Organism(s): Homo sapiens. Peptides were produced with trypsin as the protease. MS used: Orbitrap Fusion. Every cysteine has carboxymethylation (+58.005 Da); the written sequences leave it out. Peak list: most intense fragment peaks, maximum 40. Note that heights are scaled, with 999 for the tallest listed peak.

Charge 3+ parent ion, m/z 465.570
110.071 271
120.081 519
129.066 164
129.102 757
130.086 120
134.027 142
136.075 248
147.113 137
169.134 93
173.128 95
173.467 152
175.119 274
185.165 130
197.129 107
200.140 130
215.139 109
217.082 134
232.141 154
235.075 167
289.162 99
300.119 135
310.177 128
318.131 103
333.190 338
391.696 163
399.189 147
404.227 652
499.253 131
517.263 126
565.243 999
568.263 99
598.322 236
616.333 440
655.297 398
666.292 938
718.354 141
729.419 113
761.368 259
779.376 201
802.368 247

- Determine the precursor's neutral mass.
  That works out to 1393.688 Da: (m/z − 1.00728) × 3.

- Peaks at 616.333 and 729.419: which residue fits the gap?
  Spacing 113.086 -> leucine or isoleucine (L/I), residue mass 113.084.

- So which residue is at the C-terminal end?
  That is arginine (R).

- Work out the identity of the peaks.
  175.12: y1+, 197.13: internal-LT-H2O, 200.14: b2+, 215.14: internal-LT, 217.08: internal-SE, 232.14: y2+, 300.12: internal-SET-H2O, 318.13: internal-SET, 333.19: y3+, 399.19: b4-NH3+, 404.23: y4+, 499.25: b5-H2O+, 517.26: b5+, 565.24: y5+, 598.32: b6-H2O+, 616.33: b6+, 666.29: y6+, 729.42: b7+, 761.37: y7-H2O+, 779.38: y7+

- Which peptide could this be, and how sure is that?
  AKSETVLTCATGR, probability 99%

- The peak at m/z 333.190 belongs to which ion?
  The signal at m/z 333.190 is annotated y3+: the last 3 residues (TGR), charge 1+.

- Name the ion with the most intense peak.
  The signal at m/z 565.243 is annotated y5+: the last 5 residues (CATGR), charge 1+.